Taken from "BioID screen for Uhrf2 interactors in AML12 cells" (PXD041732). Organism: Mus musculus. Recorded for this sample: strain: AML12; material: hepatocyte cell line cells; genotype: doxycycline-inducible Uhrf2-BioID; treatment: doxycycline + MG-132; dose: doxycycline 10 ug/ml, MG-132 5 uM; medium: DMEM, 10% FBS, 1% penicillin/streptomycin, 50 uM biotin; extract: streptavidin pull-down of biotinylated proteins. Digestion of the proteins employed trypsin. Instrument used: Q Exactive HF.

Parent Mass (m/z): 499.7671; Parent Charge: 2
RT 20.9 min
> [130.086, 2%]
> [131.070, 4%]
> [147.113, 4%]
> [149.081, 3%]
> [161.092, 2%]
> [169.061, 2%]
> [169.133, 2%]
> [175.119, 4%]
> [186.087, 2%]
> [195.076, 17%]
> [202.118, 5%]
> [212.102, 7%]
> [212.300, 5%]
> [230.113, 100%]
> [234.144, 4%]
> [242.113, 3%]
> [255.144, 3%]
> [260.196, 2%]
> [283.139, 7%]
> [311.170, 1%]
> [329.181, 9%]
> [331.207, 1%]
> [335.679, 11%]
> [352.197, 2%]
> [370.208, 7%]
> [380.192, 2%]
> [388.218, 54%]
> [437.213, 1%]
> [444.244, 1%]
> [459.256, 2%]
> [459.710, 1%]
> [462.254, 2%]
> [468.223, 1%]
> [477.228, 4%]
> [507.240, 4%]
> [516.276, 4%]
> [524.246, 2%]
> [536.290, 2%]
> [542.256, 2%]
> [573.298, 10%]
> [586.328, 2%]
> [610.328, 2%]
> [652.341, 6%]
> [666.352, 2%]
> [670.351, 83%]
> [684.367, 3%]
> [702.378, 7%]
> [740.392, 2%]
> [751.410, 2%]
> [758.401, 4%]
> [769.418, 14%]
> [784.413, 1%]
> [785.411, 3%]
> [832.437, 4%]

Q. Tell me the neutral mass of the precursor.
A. Mass (neutral) 997.520 Da, computed as (m/z − 1.00728) × 2.

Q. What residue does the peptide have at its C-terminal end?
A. Residue: lysine (K).

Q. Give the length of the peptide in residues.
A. It contains 11 residues.

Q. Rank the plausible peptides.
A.
* TQVPGGAPGSK [confident]

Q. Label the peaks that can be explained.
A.
mz,ion
130.086,y1-NH3
147.113,y1
186.087,GGA internal
202.118,a2
212.102,b2-H2O
230.113,b2
234.144,y2
242.113,PGS internal
283.139,PGGA internal
311.170,b3-H2O
329.181,b3
335.679,y8(2+)
370.208,y4-H2O
380.192,PGGAP internal
388.218,y4
437.213,PGGAPG internal
459.256,y5
516.276,y6
573.298,y7
652.341,y8-H2O
670.351,y8
751.410,y9-H2O
769.418,y9

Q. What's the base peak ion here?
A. Assignment for m/z 230.113: b2, i.e. the first 2 residues (TQ), charge 1+.

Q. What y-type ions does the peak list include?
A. y1, y2, y4, y5, y6, y7, y8 and y9.